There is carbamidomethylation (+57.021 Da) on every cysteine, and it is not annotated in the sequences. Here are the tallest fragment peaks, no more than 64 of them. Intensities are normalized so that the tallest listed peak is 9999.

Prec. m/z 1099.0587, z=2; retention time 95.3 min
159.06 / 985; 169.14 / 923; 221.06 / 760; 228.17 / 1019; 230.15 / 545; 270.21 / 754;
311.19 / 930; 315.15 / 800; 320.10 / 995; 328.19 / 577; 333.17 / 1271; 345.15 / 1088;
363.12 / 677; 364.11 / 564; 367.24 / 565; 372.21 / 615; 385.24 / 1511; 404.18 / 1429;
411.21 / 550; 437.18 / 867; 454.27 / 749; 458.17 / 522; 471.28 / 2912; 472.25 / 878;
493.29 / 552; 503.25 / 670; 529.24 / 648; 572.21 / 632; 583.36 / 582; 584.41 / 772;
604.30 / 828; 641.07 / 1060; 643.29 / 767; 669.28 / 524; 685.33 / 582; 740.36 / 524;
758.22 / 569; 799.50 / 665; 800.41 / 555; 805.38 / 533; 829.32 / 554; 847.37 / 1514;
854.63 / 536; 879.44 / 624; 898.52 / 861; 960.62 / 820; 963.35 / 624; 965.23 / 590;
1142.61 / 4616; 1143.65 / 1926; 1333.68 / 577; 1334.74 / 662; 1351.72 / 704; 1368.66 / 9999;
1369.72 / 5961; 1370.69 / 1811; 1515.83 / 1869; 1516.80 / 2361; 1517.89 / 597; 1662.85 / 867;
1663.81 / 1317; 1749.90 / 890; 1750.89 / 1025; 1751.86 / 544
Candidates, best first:
- YGVQSFFPEPFVNTLPQAR 99%
PTMs: none
Precursor mass error: +1.1 ppm
Share of listed intensity explained: 52%
Bonds covered: 12 of 18
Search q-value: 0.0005
Order taken from the database: Y1-G2, P8-E9, P10-F11, P16-R19
Peaks accounted for:
* 221.06 = b2
* 228.17 = y2-H2O
* 320.10 = b3
* 454.27 = y4-NH3
* 471.28 = y4
* 472.25 = y4 iso1
* 584.41 = y5
* 685.33 = y6
* 799.50 = y7
* 829.32 = b7
* 898.52 = y8
* 1142.61 = y10
* 1143.65 = y10 iso1
* 1351.72 = y12-NH3
* 1368.66 = y12
* 1369.72 = y12 iso1
* 1515.83 = y13
* 1662.85 = y14
* 1749.90 = y15
* 1750.89 = y15 iso1

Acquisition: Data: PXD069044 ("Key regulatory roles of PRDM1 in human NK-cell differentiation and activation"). Sample: Homo sapiens. The sample: material: primary NK cells; treatment: feeder cell co-culture; time: 7 days. Peptides were generated by digestion with trypsin. Fragment spectra were generated by HCD and measured on Orbitrap Fusion Lumos. MS2 resolution: low (0.5 m/z tolerance).